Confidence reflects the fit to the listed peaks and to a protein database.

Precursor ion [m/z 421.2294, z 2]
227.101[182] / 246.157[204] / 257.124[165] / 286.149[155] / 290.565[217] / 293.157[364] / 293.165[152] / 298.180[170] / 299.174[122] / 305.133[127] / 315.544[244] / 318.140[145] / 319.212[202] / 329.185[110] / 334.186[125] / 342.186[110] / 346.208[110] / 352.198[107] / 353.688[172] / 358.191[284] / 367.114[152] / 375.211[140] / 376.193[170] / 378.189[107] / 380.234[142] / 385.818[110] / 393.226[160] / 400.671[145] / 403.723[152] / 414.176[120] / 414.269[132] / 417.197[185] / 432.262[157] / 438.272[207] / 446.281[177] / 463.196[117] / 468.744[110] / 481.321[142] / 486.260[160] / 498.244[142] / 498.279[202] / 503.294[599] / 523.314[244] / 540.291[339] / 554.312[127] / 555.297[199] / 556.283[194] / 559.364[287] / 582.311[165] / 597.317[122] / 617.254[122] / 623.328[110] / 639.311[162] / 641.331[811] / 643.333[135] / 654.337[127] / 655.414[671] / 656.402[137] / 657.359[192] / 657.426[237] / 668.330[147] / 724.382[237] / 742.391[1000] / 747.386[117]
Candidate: VTTFFAR
Estimated probability: 90%
Monoisotopic mass: 840.4494 Da
Precursor error: -6.1 ppm
Intensity explained: 23%
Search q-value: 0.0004
Order taken from the database: A6-R7
Fragment ions: y(2) at 246.157, y(3)-NH3 at 376.193, y(3) at 393.226, y(4) at 540.291, y(5)-H2O at 623.328, y(5) at 641.331, y(6)-H2O at 724.382, y(6) at 742.391

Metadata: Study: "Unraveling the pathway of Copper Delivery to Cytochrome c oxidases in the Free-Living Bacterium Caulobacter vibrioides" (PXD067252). The sample comes from Caulobacter vibrioides NA1000. Sample conditions: strain: NA1000; material: whole cells. The digestion used trypsin. These spectra were measured on timsTOF Pro.